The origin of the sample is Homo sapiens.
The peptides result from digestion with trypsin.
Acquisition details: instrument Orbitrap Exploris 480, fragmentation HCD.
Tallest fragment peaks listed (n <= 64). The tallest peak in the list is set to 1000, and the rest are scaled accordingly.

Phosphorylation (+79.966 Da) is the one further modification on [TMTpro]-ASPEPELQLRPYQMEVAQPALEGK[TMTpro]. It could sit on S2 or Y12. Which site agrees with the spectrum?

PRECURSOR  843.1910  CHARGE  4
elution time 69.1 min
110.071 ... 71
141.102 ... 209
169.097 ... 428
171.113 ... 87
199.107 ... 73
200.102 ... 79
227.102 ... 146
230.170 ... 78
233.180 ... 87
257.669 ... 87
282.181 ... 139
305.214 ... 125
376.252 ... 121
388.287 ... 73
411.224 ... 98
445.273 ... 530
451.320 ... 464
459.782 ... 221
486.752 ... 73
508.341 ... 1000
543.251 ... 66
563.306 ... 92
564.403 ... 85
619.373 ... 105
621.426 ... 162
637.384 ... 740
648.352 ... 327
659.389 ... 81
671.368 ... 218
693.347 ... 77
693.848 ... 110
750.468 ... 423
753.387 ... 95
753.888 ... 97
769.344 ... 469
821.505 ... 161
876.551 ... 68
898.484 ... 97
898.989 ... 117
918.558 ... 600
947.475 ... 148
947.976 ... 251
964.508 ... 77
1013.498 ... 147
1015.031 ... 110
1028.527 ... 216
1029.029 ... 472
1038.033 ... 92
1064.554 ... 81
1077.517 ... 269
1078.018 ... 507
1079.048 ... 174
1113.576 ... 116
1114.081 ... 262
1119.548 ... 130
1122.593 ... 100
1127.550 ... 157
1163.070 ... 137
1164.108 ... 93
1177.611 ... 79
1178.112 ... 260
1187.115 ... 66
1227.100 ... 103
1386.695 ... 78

It sits on S2: [TMTpro]-AS[Phospho]PEPELQLRPYQMEVAQPALEGK[TMTpro]. Modification at S2 explains b2 at 543.251, b10^2 at 753.387 and b4 at 769.344; modification at Y12 does not.

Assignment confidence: almost certain
Labelled peaks:
m/z 451.320: y1
m/z 508.341: y2
m/z 637.384: y3
m/z 750.468: y4
m/z 821.505: y5
m/z 918.558: y6
m/z 459.782: y6^2
m/z 376.252: b1
m/z 543.251: b2
m/z 769.344: b4
m/z 753.387: b10^2
m/z 947.475: b13^2
m/z 1077.517: b15^2
m/z 619.373: y3-H2O
m/z 445.273: b2-H3PO4
m/z 671.368: b4-H3PO4
m/z 898.484: b13-H3PO4^2
m/z 1028.527: b15-H3PO4^2
m/z 1113.576: b17-H3PO4^2
m/z 1177.611: b18-H3PO4^2
m/z 141.102: internal PA-CO
m/z 169.097: internal PA
m/z 171.113: internal VA
m/z 199.107: internal PE-CO
m/z 200.102: internal AQ
m/z 227.102: internal PE
m/z 282.181: internal PAL
m/z 411.224: internal PALE
m/z 305.214: cleaved tag
m/z 753.888: b10^2 iso1
m/z 898.989: b13-H3PO4^2 iso1
m/z 947.976: b13^2 iso1
m/z 1029.029: b15-H3PO4^2 iso1
m/z 1078.018: b15^2 iso1
m/z 1114.081: b17-H3PO4^2 iso1